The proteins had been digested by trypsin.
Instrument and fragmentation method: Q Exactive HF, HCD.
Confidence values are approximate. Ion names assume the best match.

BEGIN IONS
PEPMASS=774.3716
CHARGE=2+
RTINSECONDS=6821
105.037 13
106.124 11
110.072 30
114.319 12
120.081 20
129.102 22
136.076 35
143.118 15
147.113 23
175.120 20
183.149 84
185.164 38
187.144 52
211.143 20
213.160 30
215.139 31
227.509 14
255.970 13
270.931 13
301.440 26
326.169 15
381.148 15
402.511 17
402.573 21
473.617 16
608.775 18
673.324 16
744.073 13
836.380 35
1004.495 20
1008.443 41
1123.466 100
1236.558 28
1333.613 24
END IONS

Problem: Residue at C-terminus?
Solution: Arginine (R).

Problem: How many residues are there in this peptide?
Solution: 13 residues in total.

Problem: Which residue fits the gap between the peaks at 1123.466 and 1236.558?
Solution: The interval measures 113.092 and matches leucine or isoleucine (L/I), residue mass 113.084.

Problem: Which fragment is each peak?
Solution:
175.12,y1 +R
673.32,y5
836.38,y6 +Y
1008.44,y8 +GD
1123.47,y9 +D
1236.56,y10 +I
1333.61,y11 +P
215.14,b2 +TL
187.14,a2
183.15,LP-CO internal
211.14,LP internal
326.17,PID internal
120.08,immonium F
136.08,immonium Y

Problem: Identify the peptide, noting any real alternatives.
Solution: TLPIDGDYFSYTR [0.99]